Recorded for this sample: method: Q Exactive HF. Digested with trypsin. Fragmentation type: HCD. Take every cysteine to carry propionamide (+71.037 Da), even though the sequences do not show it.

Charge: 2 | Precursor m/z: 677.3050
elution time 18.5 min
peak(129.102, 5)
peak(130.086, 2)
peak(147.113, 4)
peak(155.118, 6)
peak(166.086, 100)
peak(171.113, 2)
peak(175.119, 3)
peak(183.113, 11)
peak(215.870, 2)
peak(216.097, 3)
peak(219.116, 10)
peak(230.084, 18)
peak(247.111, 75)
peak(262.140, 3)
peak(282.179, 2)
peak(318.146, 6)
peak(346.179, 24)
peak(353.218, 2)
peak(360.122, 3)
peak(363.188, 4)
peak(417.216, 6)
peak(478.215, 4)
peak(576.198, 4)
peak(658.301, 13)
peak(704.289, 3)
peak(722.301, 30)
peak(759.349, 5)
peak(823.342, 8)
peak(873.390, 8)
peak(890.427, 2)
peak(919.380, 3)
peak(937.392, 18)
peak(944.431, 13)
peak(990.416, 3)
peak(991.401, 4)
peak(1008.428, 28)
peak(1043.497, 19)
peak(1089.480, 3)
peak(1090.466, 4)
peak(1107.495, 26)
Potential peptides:
1. VM(+15.99)VANTPM(+15.99)DTDK (99%)
Mods: oxidation on M2 and oxidation on M8
Chemical formula: C54H92N14O22S2
Matched intensity: 73%
Cleavages seen: 9 of 11
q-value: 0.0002
Source protein: CCT-beta (PANT1444_LOCUS19259, A0A7S0NE50)
Measured neutral mass: 1352.595 Da
Order taken from the database: V1-M2, P7-M8
Ion assignments:
peak(129.102, 5) (y1-H2O)
peak(130.086, 2) (y1-NH3)
peak(147.113, 4) (y1)
peak(155.118, 6) (unknown)
peak(166.086, 100) (unknown)
peak(171.113, 2) (int. VA)
peak(175.119, 3) (unknown)
peak(183.113, 11) (b2-CH4SO)
peak(215.870, 2) (unknown)
peak(216.097, 3) (int. NT)
peak(219.116, 10) (a2)
peak(230.084, 18) (unknown)
peak(247.111, 75) (b2)
peak(262.140, 3) (y2)
peak(282.179, 2) (b3-CH4SO)
peak(318.146, 6) (int. M(+15.99)VA)
peak(346.179, 24) (b3)
peak(353.218, 2) (b4-CH4SO)
peak(360.122, 3) (int. PM(+15.99)D)
peak(363.188, 4) (y3)
peak(417.216, 6) (b4)
peak(478.215, 4) (y4)
peak(576.198, 4) (int. PM(+15.99)DTD)
peak(658.301, 13) (y6-CH4SO)
peak(704.289, 3) (y6-H2O)
peak(722.301, 30) (y6)
peak(759.349, 5) (y7-CH4SO)
peak(823.342, 8) (y7)
peak(873.390, 8) (y8-CH4SO)
peak(890.427, 2) (unknown)
peak(919.380, 3) (y8-H2O)
peak(937.392, 18) (y8)
peak(944.431, 13) (y9-CH4SO)
peak(990.416, 3) (y9-H2O)
peak(991.401, 4) (y9-NH3)
peak(1008.428, 28) (y9)
peak(1043.497, 19) (y10-CH4SO)
peak(1089.480, 3) (y10-H2O)
peak(1090.466, 4) (y10-NH3)
peak(1107.495, 26) (y10)